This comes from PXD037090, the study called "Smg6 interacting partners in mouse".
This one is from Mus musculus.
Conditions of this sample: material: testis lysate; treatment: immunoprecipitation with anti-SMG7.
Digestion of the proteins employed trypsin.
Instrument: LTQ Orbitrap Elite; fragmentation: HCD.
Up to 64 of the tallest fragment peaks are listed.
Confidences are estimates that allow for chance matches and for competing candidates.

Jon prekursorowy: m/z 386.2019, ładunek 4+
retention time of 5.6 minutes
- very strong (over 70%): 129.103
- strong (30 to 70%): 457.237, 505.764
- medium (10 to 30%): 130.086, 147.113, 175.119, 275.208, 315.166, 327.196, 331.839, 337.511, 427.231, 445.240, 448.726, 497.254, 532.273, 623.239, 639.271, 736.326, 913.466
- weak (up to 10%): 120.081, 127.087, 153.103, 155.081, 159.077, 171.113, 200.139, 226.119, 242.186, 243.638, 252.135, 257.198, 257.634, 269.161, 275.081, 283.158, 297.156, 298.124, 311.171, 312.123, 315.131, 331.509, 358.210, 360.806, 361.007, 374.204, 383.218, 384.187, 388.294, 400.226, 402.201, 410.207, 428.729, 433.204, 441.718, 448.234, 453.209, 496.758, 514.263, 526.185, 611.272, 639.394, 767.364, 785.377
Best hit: AKASSSPGGC(+57.02)NHLKK 99%
Mods: carbamidomethylation on C10 | Theoretical neutral mass: 1540.7780 Da | Share of listed intensity explained: 66% | Protein: RIKEN cDNA 4930407I10 gene (4930407I10Rik, D3Z5T8) | Position in protein: 1337-1351 | Protein's organism: Mus musculus | Observed mass: 1540.778 Da | Residues whose order the peaks leave open: A1-K2, A3-S4, G9-C10, N11-H12
Marked peaks: 127.09 [b3-H2O 2+], 129.10 [y1-H2O], 130.09 [y1-NH3], 147.11 [y1], 155.08 [int. PG], 159.08 [int. AS], 200.14 [b2], 242.19 [int. LK], 257.20 [y2-H2O], 257.63 [b6-H2O 2+], 275.08 [int. C(+57.02)N], 275.21 [y2], 315.17 [b7 2+], 337.51 [y9 3+], 358.21 [b4], 374.20 [int. KASS], 388.29 [y3], 427.23 [b5-H2O], 428.73 [y7 2+], 445.24 [b5], 448.73 [y8-NH3 2+], 457.24 [y8 2+], 497.25 [y9-NH3 2+], 505.76 [y9 2+], 514.26 [b6-H2O], 532.27 [b6], 623.24 [int. PGGC(+57.02)NH], 639.39 [y5], 913.47 [y8]